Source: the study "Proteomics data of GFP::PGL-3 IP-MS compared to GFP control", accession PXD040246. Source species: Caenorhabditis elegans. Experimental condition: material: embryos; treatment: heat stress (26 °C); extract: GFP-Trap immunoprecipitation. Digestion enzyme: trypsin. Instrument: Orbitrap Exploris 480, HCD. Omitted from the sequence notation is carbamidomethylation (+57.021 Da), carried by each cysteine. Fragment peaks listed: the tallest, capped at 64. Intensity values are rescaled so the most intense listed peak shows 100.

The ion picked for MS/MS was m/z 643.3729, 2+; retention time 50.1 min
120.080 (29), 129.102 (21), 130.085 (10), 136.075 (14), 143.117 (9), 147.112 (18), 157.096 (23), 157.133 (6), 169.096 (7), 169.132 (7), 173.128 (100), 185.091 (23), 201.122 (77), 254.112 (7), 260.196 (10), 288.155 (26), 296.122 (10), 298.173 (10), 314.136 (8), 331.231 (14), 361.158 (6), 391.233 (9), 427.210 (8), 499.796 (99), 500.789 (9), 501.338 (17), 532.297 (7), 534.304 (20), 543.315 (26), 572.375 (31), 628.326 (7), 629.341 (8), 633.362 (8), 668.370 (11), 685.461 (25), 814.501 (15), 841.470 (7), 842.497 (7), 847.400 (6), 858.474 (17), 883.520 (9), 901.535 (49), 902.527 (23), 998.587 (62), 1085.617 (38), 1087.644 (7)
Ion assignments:
129.102	y1-H2O
130.085	y1-NH3
147.112	y1
157.096	internal SP-CO
173.128	a2
185.091	internal SP
201.122	b2
260.196	y2
288.155	b3
296.122	internal PSE-H2O
298.173	internal LSP
314.136	internal PSE
331.231	y3
499.796	y10++
501.338	y5
534.304	y11-H2O++
543.315	y11++
572.375	y6
685.461	y7
814.501	y8
883.520	y9-H2O
901.535	y9
998.587	y10
1085.617	y11
Top candidate: SLSPSELAGIALK [very high, 99%]
Modifications: none; Mass error: +1.8 ppm; Share of listed intensity explained: 77%; Organism: Caenorhabditis elegans; Measured neutral mass: 1284.731 Da; Residues whose order the peaks leave open: S1-L2, G9-I10